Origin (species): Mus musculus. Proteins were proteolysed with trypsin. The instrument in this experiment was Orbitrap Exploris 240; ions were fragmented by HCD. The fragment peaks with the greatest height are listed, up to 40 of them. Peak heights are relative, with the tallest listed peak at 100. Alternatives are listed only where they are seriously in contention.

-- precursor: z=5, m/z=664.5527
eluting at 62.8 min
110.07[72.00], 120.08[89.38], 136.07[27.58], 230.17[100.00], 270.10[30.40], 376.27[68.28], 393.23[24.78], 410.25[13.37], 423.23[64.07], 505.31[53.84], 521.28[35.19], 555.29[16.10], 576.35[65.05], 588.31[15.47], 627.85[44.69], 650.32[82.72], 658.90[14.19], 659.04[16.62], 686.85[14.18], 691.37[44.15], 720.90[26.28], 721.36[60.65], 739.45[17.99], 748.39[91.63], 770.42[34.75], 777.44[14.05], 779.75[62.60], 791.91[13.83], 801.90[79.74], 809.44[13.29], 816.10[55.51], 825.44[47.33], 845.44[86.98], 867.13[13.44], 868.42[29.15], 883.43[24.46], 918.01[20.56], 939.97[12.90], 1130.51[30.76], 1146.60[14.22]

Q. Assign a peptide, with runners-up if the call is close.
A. (tmt)-YQEAFFDK(tmt)DYITK(tmt)HPGDAEK(tmt)
Conf.: confident, 99%

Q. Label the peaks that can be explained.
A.
230.17,whole tag
748.39,y5
120.08,Imm-F
845.44,y6
650.32,b3
801.90,b9++
110.07,Imm-H
376.27,y1
576.35,y3
423.23,y6++
779.75,b13+++
721.36,b4
505.31,y2
825.44,b14+++
691.37,y4
521.28,b2
1130.51,b7
270.10,internal-PGD
868.42,b5
136.07,Imm-Y
720.90,y9++
393.23,b1
883.43,b10++
588.31,internal-DK(tmt)D
777.44,y10++
939.97,b11++

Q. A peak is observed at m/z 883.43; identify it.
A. m/z 883.43 is due to b10++, that is, the first 10 residues (YQEAFFDKDY), charge 2+.

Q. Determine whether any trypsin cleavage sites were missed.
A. Total missed: 2 (after K8 and K13).